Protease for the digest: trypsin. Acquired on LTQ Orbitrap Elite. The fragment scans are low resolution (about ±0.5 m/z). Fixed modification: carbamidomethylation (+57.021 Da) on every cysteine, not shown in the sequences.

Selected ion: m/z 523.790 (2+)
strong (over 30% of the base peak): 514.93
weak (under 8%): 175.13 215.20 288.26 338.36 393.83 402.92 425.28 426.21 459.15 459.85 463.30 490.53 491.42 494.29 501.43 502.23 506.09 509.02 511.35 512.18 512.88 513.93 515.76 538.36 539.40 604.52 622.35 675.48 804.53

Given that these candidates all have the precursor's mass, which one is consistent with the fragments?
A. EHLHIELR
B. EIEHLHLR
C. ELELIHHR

B

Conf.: 0.99
Interpreted peaks: parent-H2O 2+ = 514.93, y3 = 425.28, y6-H2O 2+ = 393.83, y5 2+ = 338.36, y4 = 538.36, y6 2+ = 402.92, y5 = 675.48, y6 = 804.53, y2 = 288.26, y1 = 175.13, b5 = 622.35, y3 iso1 = 426.21, y4 iso1 = 539.40